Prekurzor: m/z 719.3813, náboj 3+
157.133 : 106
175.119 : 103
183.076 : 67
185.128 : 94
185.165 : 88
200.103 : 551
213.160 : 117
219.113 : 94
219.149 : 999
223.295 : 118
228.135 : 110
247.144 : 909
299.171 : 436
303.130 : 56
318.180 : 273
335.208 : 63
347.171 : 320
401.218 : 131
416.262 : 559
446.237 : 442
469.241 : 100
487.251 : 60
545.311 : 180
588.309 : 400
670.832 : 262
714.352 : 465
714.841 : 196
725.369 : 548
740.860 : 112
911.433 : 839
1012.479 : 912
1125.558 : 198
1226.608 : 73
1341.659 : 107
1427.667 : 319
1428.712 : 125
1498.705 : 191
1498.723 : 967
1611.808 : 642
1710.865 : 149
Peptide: VFAQVIASGGTITGEHGDGLAR
Confidence: probable
PTMs: none; Molecular formula: C93H150N28O31; Theoretical neutral mass: 2155.1022 Da; Precursor mass error: +9.2 ppm; Matched intensity: 88%; Backbone bonds with an ion: 15 of 21; From protein: D-lactate dehydrogenase (cytochrome) (NVIE_003810, A0A060HG47)
Peak labels:
ion	m/z
y1	175.119
y4	416.262
y6	588.309
y7	725.369
y9	911.433
y10	1012.479
y11	1125.558
y12	1226.608
y14^2	670.832
y15^2	714.352
y16	1498.723
y17	1611.808
y18	1710.865
b2	247.144
b3	318.180
b4	446.237
b5	545.311
y16-18^2	740.860
a2	219.149
int(IA-28)	157.133
int(IA)	185.128
int(VI-28)	185.165
int(AQ)	200.103
int(VI)	213.160
int(FA)	219.113
int(QV)	228.135
int(AQV)	299.171
int(SGGT)	303.130
int(FAQ)	347.171

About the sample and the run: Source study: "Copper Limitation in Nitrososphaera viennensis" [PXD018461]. Sample origin: Nitrososphaera viennensis EN76. Recorded for this sample: strain: EN76; material: cells; treatment: copper limitation (TETA chelator); time: 13 days; extract: TRIzol protein extract. Proteins were cut into peptides with trypsin. The peptides were measured on Q Exactive Plus. Fragment peaks have been charge-reduced to 1+ wherever their charge could be determined.